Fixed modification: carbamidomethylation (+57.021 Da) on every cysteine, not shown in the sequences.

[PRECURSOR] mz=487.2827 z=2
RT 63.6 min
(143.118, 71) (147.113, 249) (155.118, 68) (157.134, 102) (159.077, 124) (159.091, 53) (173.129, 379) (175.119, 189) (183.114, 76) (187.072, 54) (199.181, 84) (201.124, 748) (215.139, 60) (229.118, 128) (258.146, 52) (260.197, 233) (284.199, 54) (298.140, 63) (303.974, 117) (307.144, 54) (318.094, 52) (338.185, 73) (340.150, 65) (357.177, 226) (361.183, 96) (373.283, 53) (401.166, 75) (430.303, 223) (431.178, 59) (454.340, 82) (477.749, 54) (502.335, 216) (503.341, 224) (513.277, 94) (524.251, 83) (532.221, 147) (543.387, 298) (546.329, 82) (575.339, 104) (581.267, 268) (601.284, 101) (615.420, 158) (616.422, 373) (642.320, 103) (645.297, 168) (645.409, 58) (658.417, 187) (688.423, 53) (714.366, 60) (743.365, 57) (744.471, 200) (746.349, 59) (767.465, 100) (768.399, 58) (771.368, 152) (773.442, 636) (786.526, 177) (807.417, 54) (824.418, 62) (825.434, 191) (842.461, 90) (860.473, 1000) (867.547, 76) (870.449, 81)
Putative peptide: LSDDIGLLK
How sure: 99%
Molecular formula: C43H76N10O15 | Monoisotopic mass: 972.5492 Da | Bond coverage: 8 of 8 | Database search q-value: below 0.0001 | From protein: Centromere/kinetochore protein zw10 homolog (ZW10, A0AAF6DLP6)
Annotation: 147.113 is y1, 173.129 is a2, 183.114 is b2-H2O, 201.124 is b2, 229.118 is int(DI), 260.197 is y2, 284.199 is int(IGL), 298.140 is b3-H2O, 318.094 is int(SDD), 373.283 is y3, 401.166 is int(DDIG), 430.303 is y4, 431.178 is b4, 543.387 is y5, 601.284 is b6, 658.417 is y6, 714.366 is b7, 773.442 is y7, 842.461 is y8-H2O, 860.473 is y8

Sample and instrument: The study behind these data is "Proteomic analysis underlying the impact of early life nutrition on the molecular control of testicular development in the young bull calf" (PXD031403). Species: Bos taurus. Sample details: material: testes parenchyma. The proteins were cleaved with trypsin. Spectra from Q Exactive, fragmentation method HCD.